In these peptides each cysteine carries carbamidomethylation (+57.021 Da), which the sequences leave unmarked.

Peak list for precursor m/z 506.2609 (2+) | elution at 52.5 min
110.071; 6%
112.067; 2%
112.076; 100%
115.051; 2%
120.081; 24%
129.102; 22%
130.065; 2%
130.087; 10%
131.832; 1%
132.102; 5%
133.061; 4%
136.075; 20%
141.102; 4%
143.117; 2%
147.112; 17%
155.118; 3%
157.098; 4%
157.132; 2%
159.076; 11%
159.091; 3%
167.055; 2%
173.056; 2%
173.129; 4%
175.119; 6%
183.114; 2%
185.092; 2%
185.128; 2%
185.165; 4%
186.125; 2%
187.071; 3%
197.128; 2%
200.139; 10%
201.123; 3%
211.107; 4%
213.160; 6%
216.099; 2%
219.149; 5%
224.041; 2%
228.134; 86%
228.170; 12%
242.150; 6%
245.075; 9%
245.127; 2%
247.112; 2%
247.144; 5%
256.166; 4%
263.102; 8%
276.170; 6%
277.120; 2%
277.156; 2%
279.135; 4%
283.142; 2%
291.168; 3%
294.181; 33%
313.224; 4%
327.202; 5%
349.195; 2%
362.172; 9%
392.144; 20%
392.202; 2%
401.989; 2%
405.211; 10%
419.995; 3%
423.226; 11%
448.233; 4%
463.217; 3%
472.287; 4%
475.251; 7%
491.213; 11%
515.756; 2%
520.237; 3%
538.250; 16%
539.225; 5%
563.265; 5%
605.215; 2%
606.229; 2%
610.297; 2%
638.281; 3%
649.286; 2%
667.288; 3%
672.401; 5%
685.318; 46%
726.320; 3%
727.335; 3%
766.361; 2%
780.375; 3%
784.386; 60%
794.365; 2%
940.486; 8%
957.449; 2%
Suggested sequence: LNVFDEFK
Confidence in the match: 50%
Competing matches: LNVFDFEK - 25%
Observed mass: 1010.507 Da
Annotation (best match): 147.112 [y1] | 294.181 [y2] | 423.226 [y3] | 538.250 [y4] | 685.318 [y5] | 784.386 [y6] | 228.134 [b2] | 327.202 [b3] | 129.102 [y1-H2O] | 130.087 [y1-NH3] | 276.170 [y2-H2O] | 277.156 [y2-NH3] | 405.211 [y3-H2O] | 520.237 [y4-H2O] | 211.107 [b2-NH3] | 200.139 [a2] | 219.149 [int VF-CO] | 245.075 [int DE] | 247.144 [int VF] | 263.102 [int FD] | 277.120 [int EF] | 362.172 [int VFD] | 392.144 [int FDE] | 491.213 [int VFDE] | 120.081 [immonium F]

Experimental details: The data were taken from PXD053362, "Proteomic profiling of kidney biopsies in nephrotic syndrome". Sample: Homo sapiens. The sample: material: laser-microdissected kidney biopsy tissue (FFPE); clinical group: idiopathic nephrotic syndrome. Cleaved with trypsin. Instrument: Orbitrap Exploris 480 (fragmentation by HCD).